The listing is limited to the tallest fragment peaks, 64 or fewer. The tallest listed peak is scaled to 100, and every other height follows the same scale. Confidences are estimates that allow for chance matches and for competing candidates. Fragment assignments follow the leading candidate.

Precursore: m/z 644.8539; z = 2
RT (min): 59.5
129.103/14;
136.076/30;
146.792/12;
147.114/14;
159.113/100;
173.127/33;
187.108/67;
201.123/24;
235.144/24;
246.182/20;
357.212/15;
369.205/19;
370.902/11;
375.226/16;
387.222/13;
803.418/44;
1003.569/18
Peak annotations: 147.114 -> y_1 | 246.182 -> y_2 | 375.226 -> y_3 | 803.418 -> y_7 | 187.108 -> b_2 | 387.222 -> b_4 | 129.103 -> y_1-H2O | 357.212 -> y_3-H2O | 159.113 -> a_2 | 173.127 -> VT-CO internal | 201.123 -> VT internal
Proposed peptides:
1. SVVTVGEEIEVK (99%)
Molecular formula: C56H97N13O21; Theoretical neutral mass: 1287.6922 Da; Mass error: +0.8 ppm; Share of listed intensity explained: 76%; Species: Streptococcus pneumoniae

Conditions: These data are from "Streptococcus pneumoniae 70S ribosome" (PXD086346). In terms of species, the sample is from Streptococcus pneumoniae TIGR4. Recorded for this sample: strain: TIGR4; material: purified 70S ribosome; extract: in-gel trypsin digest, three gel slices. Digestion protease: trypsin. MS/MS acquired on Q Exactive HF.